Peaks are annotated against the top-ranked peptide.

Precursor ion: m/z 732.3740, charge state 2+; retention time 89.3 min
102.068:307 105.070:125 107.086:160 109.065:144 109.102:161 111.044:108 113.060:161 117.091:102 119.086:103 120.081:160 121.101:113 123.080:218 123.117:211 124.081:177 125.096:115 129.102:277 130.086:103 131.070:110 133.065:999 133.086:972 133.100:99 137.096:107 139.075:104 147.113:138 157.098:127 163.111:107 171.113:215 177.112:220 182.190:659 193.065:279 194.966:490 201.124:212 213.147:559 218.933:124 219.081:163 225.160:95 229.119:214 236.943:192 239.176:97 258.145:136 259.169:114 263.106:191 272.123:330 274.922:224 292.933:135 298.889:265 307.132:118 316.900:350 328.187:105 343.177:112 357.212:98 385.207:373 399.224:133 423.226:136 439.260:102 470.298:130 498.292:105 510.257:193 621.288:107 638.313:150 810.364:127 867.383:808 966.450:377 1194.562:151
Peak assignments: 147.11 [y1+] | 423.23 [y3+] | 510.26 [y4+] | 638.31 [y5+] | 810.36 [y7+] | 867.38 [y8+] | 966.45 [y9+] | 1194.56 [y11+] | 171.11 [b2+] | 385.21 [b4+] | 498.29 [b5+] | 129.10 [y1-H2O+] | 130.09 [y1-NH3+] | 258.15 [y2-H2O+] | 621.29 [y5-NH3+] | 357.21 [a4+] | 470.30 [a5+] | 272.12 [internal GVD] | 328.19 [internal VDL] | 120.08 [F immonium]
Ranked matches:
- LGVDLVGGDQSFEK	99%
Molecular formula: C64H102N16O23
Mass error: +2.1 ppm
Backbone bonds with an ion: 10 of 13
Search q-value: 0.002
Source protein: Small ribosomal subunit protein uS4 (rpsD, A0QSL7)
Residues: 15-28
Protein's organism: Mycolicibacterium smegmatis
Neutral mass: 1462.733 Da
Order taken from the database: L1-G2, G8-D9, F12-E13

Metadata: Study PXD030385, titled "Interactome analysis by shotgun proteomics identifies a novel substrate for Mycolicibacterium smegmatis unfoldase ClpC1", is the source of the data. The sample analysed here came from Mycolicibacterium smegmatis MC2 155. Conditions of this sample: strain: MC2155; treatment: anti-FLAG co-immunoprecipitation. Protease for the digest: trypsin. MS used: Q Exactive.